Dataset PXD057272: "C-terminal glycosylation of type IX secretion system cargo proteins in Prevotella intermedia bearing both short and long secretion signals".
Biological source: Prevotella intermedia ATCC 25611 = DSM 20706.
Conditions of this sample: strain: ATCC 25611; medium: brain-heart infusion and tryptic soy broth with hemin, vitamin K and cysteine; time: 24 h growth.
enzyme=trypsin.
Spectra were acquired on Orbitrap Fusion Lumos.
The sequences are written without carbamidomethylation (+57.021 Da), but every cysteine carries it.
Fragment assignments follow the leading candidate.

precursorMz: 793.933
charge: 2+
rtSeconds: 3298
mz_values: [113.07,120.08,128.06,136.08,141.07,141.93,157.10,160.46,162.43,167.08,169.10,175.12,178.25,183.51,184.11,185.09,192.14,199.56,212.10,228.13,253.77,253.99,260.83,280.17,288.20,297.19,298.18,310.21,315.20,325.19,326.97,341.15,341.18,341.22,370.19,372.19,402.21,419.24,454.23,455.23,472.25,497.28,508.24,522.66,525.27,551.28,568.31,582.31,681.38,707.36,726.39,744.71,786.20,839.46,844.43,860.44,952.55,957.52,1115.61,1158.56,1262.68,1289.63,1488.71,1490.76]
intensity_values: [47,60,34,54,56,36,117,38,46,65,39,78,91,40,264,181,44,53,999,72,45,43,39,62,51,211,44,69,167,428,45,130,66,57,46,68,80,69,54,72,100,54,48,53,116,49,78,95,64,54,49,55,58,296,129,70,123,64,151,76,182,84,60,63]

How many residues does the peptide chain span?
The peptide is 14 residues long.

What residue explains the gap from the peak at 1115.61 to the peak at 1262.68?
Observed 147.07, residue mass 147.07, matched to phenylalanine (F).

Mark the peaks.
y3+ 315.20 | y8+ 839.46 | y9+ 952.55 | y10+ 1115.61 | y11+ 1262.68 | b1+ 141.07 | b2+ 212.10 | b3+ 325.19 | b4+ 472.25 | y3-NH3+ 298.18 | b4-NH3+ 455.23 | a1+ 113.07 | a2+ 184.11 | a3+ 297.19 | AP internal 169.10 | NL internal 228.13 | PEN internal 341.15 | LPEN internal 454.23 | PENLA internal 525.27 | immonium F 120.08 | immonium Y 136.08

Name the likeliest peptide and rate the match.
* [Delta:H(2)C(2)]-NALFYLPENLAPAK	good

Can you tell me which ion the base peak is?
The signal at m/z 212.10 corresponds to b2+, namely the first 2 residues (NA), charge 1+.

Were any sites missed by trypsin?
It has none.